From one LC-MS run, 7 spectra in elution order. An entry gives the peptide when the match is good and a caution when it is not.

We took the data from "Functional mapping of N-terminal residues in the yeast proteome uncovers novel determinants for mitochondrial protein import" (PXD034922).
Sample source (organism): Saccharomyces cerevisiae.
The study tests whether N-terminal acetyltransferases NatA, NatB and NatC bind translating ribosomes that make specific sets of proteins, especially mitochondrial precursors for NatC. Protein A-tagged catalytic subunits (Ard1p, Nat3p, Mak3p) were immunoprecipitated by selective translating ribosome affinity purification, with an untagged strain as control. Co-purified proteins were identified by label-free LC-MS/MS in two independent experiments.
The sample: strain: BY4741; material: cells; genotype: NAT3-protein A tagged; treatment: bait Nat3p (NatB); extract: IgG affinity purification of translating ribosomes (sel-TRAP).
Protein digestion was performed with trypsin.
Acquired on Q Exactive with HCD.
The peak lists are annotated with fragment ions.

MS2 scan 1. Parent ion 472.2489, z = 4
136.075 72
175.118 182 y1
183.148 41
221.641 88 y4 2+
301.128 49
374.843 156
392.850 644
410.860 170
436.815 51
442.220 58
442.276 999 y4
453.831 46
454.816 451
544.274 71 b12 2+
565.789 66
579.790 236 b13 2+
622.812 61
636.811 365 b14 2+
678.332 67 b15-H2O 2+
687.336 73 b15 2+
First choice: GGRGGFR(me)PSGSGANTAPLGR
Estimated confidence: outside chance, 15%
Other possibilities: GGR(me)GGFRPSGSGANTAPLGR - outside chance, 15%
The peaks do not settle the modification site.

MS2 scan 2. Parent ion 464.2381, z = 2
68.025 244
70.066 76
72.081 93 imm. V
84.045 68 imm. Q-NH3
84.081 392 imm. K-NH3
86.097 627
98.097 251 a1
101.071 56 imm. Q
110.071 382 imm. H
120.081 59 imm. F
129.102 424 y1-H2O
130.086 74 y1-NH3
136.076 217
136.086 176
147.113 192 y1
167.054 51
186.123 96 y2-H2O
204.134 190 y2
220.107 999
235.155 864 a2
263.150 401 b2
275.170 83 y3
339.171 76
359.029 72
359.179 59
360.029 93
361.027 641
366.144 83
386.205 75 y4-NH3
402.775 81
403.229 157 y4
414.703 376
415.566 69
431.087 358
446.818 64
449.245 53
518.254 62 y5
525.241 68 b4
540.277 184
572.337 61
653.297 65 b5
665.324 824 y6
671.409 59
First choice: (+26)-VHFDQAGK
Estimated confidence: uncertain, 50%

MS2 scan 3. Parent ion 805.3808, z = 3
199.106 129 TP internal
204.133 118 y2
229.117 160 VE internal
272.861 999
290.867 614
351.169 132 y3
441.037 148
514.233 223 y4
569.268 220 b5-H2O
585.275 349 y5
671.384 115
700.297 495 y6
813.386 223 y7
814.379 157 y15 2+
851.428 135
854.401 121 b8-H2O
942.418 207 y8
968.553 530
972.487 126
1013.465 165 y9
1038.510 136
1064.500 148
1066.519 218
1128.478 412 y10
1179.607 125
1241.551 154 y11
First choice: EKNNTPTSVEALDAELDAYM(ox)KG picked at isotope +2
Estimated confidence: secure, 99%

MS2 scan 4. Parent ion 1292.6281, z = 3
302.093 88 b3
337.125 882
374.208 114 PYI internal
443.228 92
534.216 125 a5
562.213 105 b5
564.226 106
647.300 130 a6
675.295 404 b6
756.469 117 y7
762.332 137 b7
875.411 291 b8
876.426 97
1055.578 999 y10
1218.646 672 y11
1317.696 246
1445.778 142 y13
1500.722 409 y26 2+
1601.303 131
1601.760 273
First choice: GEDPYISLPNQEDSQEEKQELQVYPSDNLVLAAR picked at isotope +1
Estimated confidence: probable, 90%

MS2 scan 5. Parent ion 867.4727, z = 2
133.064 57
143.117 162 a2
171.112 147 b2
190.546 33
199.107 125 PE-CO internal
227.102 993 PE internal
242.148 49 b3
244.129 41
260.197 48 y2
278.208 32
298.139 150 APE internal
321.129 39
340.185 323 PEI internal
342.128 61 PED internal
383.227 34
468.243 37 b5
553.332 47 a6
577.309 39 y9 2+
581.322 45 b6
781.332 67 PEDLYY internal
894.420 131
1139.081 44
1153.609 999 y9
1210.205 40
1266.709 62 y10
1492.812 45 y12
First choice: GLAPEIPEDLYYLIK
Estimated confidence: probable, 90%

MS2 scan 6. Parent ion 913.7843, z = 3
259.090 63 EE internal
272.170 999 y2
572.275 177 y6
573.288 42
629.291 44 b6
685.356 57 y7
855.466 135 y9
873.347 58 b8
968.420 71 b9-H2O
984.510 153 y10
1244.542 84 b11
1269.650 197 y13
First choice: QTEAAQEDIEELLN(deam)GLEGIIGGADPR
Estimated confidence: probable, 90%

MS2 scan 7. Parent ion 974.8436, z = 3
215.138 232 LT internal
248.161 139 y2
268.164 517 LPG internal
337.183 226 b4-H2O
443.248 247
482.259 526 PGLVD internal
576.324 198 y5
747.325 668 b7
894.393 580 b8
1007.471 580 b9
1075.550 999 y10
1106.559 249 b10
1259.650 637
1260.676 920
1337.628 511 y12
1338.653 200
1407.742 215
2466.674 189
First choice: (+26)-GGLTYNDFLVLPGLVDFPSSEVSLQTK
Estimated confidence: outside chance, 35%